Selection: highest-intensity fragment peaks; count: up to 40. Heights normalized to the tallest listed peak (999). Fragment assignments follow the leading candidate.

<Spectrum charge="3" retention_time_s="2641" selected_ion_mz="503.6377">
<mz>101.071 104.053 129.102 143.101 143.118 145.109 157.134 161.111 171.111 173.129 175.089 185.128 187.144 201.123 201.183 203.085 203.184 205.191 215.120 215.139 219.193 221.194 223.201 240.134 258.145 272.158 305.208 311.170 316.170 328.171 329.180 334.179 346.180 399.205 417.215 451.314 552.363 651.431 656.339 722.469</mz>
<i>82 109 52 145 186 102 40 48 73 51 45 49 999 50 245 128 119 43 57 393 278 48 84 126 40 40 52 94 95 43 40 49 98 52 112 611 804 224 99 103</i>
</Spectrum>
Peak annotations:
m/z 187.14: a2
m/z 552.36: y2
m/z 451.31: y1
m/z 215.14: b2
m/z 651.43: y3
m/z 143.12: int. LG-CO
m/z 203.09: int. MA
m/z 240.13: int. LGS-H2O
m/z 417.22: b4
m/z 104.05: Imm-M
m/z 722.47: y4
m/z 656.34: b7-H2O
m/z 346.18: b3
m/z 316.17: int. LMA
m/z 171.11: int. LG
m/z 399.21: b4-H2O
m/z 173.13: int. SL-CO
m/z 201.12: int. SL
m/z 185.13: int. AL
m/z 175.09: int. MA-CO
m/z 328.17: b3-H2O
m/z 157.13: int. AL-CO
m/z 258.15: int. LGS
m/z 329.18: int. ALGS
m/z 272.16: int. SLA
Rank 1: TLMALGSLAVTK(itraq8)
Posterior probability: 99%
Other contenders: none found
Modified residues: an iTRAQ 8-plex tag on K12 | Error: -2.5 ppm | Bonds covered: 7 of 11 | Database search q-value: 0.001 | Order taken from the database: T1-L2, L5-L8

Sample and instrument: Proteolysis was carried out with trypsin. Instrument: Q Exactive.